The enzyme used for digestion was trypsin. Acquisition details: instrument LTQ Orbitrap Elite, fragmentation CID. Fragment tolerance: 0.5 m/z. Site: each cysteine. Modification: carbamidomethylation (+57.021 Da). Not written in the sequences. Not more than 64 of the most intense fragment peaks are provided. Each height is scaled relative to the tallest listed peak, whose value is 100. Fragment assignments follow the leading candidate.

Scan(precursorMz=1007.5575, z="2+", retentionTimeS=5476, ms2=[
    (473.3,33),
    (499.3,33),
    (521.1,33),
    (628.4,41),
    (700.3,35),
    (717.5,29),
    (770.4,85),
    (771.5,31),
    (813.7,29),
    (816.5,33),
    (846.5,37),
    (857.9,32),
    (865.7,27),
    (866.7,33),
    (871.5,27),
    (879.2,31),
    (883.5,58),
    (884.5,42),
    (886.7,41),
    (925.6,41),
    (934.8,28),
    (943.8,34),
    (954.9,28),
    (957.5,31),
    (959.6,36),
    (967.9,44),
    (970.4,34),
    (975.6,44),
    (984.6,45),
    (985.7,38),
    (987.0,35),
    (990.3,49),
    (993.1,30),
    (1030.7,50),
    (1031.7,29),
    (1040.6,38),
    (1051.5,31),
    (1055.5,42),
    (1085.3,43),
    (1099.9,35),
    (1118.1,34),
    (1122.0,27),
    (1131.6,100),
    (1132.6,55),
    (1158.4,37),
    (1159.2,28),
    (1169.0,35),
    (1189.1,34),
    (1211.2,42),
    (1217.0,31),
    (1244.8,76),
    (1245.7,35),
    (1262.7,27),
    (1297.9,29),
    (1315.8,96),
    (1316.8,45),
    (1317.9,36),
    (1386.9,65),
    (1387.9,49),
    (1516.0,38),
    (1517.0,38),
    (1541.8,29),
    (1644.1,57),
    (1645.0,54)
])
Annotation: y4 (473.3); y6 +MI (717.5); y7 +E (846.5); y8 +L (959.6); y9 +A (1030.7); y10 +T (1131.6); y11 +L (1244.8); y12 +A (1315.8); y13 +A (1386.9); y14 +E (1516.0); y16 +GA (1644.1); y17(2+) +K (886.7); y18(2+) +N (943.8); b6 (499.3); b7 +E (628.4); b9 +AA (770.4); b10 +L (883.5); b11 +T (984.6); b12 +A (1055.5); b16 (1541.8); y16-H2O(2+) (813.7); b19(2+) or y18-H2O(2+) (934.8); y12-H2O or b14 (1297.9); b9 13C (771.5); b10 13C (884.5); y9 13C (1031.7); y10 13C (1132.6); y11 13C (1245.7); y12 13C (1316.8); y13 13C (1387.9); y14 13C (1517.0); y16 13C (1645.0)
Plausible peptides:
1. AGNKGAEAALTALEMINVLK | 0.99
Precursor mass error: +3.8 ppm | Matched intensity: 57% | Backbone bonds with an ion: 13 of 19 | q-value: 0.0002 | Measured neutral mass: 2013.100 Da | Residues the ladder does not order: A1-G2, G5-A6, M15-I16, N17-K20